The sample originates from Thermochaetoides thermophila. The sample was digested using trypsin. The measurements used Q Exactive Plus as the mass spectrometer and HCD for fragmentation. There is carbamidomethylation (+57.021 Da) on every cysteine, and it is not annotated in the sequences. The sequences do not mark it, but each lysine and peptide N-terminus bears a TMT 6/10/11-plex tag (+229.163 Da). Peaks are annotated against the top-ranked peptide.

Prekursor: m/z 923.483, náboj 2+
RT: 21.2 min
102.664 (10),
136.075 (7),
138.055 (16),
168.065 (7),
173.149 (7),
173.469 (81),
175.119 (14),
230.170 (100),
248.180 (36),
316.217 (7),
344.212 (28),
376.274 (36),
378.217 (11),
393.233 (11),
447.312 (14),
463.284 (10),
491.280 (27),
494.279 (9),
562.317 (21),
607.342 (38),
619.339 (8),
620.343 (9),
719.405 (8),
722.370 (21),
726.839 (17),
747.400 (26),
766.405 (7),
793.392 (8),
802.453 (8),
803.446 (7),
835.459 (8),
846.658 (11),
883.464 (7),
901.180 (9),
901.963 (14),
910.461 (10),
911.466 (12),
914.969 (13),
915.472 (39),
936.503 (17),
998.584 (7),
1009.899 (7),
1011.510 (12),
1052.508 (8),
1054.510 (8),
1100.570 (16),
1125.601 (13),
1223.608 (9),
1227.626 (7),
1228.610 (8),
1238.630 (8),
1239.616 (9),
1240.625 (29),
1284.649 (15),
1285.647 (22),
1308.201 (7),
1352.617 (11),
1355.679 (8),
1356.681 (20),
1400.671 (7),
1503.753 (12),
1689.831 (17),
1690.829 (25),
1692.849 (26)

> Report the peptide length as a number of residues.
Length: 12 residues.

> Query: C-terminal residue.
The residue is lysine (K).

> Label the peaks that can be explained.
376.274 -> y1+ | 447.312 -> y2+ | 607.342 -> y3+ | 722.370 -> y4+ | 835.459 -> y5+ | 936.503 -> y6+ | 1227.626 -> y8+ | 1284.649 -> y9+ | 1355.679 -> y10+ | 344.212 -> b1+ | 491.280 -> b2+ | 562.317 -> b3+ | 619.339 -> b4+ | 747.400 -> b5+ | 910.461 -> b6+ | 1011.510 -> b7+ | 1239.616 -> b9+ | 316.217 -> a1+ | 463.284 -> a2+ | 719.405 -> a5+ | 914.969 -> precursor-NH3++ | 136.075 -> Y immonium | 230.170 -> tag ion | 1285.647 -> y9+ isotope

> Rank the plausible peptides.
NFAGQYTIDCAK
How sure: high, 99%

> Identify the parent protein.
Aspartic-type endopeptidase-like protein (CTHT_0016370, G0S288, Chaetomium thermophilum), residues 310 to 321.

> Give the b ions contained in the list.
b1, b2, b3, b4, b5, b6, b7 and b9.

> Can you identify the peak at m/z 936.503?
m/z 936.503, ion y6+, the last 6 residues (TIDCAK), charge 1+.

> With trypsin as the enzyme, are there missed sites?
Zero missed sites.